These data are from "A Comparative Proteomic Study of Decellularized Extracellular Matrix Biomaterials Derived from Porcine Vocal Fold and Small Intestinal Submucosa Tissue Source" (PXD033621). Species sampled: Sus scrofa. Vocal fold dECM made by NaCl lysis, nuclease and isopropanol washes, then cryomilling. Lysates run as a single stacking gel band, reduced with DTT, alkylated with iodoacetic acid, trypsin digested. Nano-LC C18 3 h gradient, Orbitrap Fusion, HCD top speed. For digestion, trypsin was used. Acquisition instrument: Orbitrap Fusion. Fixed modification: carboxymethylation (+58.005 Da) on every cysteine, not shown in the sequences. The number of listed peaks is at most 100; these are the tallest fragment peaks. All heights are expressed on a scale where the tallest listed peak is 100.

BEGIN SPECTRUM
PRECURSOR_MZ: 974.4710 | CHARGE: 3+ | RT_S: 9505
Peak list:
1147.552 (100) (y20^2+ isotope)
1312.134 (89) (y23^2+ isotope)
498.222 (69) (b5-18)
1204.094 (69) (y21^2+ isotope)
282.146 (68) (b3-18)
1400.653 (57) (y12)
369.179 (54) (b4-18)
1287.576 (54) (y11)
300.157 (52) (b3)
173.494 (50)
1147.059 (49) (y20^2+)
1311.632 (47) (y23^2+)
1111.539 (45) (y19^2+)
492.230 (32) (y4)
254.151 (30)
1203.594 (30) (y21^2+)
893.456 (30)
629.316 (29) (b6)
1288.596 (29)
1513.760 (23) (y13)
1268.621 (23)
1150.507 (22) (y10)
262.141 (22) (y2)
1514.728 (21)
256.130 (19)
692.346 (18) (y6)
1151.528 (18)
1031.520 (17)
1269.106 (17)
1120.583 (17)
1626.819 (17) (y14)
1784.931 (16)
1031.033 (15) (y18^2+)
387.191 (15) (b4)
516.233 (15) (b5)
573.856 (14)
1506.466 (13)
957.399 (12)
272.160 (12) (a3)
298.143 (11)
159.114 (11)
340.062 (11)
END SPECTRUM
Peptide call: [Acetyl]-ASVSELACIYSALILHDDEVTVTEDK (near certain, 99%)
Modifications: acetylation on the N-terminus; Chemical formula: C126H201N29O48S; Calculated mass: 2920.3900 Da; Error: +0.4 ppm; Share of listed intensity explained: 74%; Backbone bonds with an ion: 14 of 25; Neutral mass: 2920.391 Da; Order not shown by the fragments: A1-V3, I9-A12, D17-V20, T21-V22, T23-E24, D25-K26